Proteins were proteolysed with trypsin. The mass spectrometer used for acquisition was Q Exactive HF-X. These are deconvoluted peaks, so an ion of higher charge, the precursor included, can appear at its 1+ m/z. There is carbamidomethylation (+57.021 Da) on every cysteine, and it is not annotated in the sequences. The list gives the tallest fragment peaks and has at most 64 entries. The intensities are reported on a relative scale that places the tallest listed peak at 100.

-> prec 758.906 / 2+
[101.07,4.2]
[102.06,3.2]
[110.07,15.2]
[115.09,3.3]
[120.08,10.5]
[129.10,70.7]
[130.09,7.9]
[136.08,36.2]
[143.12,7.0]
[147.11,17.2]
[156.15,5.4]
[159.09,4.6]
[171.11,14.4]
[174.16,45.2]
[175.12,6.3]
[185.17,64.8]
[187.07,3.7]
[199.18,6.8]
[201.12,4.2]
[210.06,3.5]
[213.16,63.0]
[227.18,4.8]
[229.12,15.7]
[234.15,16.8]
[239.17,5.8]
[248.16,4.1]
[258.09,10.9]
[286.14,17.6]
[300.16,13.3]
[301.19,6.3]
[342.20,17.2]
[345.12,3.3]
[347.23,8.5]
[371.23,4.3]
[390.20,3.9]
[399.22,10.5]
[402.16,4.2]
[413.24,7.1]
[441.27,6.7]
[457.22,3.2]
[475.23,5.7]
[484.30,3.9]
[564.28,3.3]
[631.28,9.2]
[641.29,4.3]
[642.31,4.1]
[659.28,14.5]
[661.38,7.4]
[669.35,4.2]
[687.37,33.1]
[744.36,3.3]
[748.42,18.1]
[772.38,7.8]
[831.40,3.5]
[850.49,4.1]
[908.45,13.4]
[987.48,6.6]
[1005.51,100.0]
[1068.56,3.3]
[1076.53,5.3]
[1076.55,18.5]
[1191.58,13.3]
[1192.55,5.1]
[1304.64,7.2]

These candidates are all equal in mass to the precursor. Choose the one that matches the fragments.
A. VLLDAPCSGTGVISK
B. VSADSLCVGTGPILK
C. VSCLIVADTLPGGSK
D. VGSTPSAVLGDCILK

Answer A: VLLDAPCSGTGVISK. Looking at matched b and y ions, we get 10 for A, 1 for B, 2 for C and 1 for D.

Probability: 99%
Ion assignments: y10 1005.51; y1-H2O 129.10; a2 185.17; b2 213.16; y11 1076.55; y8 748.42; y1 147.11; LLD internal 342.20; y2 234.15; LD internal 229.12; y9 908.45; LDA internal 300.16; y12 1191.58; PC internal 258.09; y3 347.23; y1-NH3 130.09; LLDA internal 413.24; LL-CO internal 199.18; b4 441.27; LL internal 227.18; TGVI internal 371.23; IS internal 201.12; DA internal 187.07; PCS internal 345.12